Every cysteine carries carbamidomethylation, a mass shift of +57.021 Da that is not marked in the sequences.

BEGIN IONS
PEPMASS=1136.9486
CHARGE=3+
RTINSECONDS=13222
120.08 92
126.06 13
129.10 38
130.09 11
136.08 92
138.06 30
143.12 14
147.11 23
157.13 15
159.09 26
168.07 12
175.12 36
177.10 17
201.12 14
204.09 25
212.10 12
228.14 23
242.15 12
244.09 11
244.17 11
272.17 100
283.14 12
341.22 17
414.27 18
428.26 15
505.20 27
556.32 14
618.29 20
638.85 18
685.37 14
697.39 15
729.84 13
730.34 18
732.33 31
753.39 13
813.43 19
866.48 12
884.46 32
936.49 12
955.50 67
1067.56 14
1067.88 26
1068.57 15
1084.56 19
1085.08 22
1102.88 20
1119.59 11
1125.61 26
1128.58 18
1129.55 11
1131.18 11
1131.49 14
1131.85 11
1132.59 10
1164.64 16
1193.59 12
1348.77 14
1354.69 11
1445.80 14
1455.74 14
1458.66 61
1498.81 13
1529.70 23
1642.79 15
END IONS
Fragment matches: y1 +R at 175.12, y12 at 1458.66, y12^2+ at 729.84, y13 +A at 1529.70, y14 +L at 1642.79, b3 +ALG at 242.15, a2 at 157.13, internal-GGP at 212.10, internal-AGGP at 283.14, imm(F) at 120.08, imm(Y) at 136.08, y12^2+ M+1 at 730.34
Proposed peptide: ALGTAGGPEALIGSVVFLILAPYDNEQADLTHR - 60%

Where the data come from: The origin of the sample is Bombyx mori. Sample conditions: extract: HILIC glycopeptide enrichment, trypsin in-solution digest. Proteins were subjected to digestion with trypsin. Instrument: Q Exactive HF (fragmentation by HCD).